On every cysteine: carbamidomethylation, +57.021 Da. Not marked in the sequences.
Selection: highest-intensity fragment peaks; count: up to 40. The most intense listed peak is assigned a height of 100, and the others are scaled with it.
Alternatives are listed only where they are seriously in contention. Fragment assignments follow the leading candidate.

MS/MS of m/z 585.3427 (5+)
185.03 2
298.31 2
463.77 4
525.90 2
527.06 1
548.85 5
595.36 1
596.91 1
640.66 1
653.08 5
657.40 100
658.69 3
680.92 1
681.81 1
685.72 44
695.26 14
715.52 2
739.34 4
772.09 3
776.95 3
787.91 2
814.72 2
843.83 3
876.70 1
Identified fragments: [(695.26, "y_11²⁺"), (787.91, "y_13²⁺"), (715.52, "y_18³⁺"), (739.34, "y_19³⁺"), (776.95, "y_20³⁺"), (843.83, "y_22³⁺")]
Top hit: ALIPSLLALKDVDNAPVWVRAKKLYE
Probability correct: 90%
Modified residues: none
Error: +1.0 ppm
Bond coverage: 6 of 25
Protein: Saccharopine dehydrogenase [NAD(+), L-lysine-forming] (lys3, Q09694)
Position in protein: 337-362

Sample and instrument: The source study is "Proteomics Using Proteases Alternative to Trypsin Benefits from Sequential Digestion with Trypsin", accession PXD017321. Source species: Schizosaccharomyces pombe OY26. Sample conditions: strain: oy26; material: whole cell lysate; extract: in-gel digest with GluC. The proteins had been digested by Glu-C. Note that the data were acquired on LTQ Orbitrap Elite with CID fragmentation. Low-resolution MS/MS; allow 0.5 m/z on fragment masses.